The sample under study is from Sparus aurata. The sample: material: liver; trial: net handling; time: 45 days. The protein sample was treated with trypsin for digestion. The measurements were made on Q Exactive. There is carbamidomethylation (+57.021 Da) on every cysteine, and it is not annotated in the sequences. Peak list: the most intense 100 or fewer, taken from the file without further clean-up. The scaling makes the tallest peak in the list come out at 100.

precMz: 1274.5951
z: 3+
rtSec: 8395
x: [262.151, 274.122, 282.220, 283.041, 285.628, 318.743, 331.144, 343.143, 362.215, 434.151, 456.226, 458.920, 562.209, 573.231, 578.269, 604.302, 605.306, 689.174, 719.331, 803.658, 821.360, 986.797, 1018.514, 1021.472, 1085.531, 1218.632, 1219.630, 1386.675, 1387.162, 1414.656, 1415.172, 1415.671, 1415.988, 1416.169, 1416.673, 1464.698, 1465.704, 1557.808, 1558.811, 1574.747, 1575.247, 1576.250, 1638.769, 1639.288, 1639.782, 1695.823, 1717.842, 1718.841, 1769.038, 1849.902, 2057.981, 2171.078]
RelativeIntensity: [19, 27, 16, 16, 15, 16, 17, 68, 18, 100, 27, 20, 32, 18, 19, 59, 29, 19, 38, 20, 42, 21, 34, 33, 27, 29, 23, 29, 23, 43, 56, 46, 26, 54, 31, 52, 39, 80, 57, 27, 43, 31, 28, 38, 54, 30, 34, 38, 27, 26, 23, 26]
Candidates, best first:
1. ICCIGAGYVGGPTCSVIAHMCPEITVTVVDVNESR, probability 0.90
Modifications: only the fixed ones; Theoretical neutral mass: 3820.7715 Da; Precursor mass error: -2.1 ppm; Bonds covered: 10 of 34; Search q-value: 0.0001; Protein match: UDP-glucose 6-dehydrogenase (UGDH, A0A671TG35); Protein's organism: Sparus aurata; Measured neutral mass: 3820.763 Da
Assignments: 434.151 b3; 1557.808 y14; 604.302 y5; 1558.811 y14 iso1; 719.331 y6; 1718.841 y15 iso1; 1018.514 y9; 1717.842 y15; 605.306 y5 iso1; 1218.632 y11; 1085.531 y19(2+); 274.122 b2; 1219.630 y11 iso1; 262.151 y2; 331.144 internal-CIG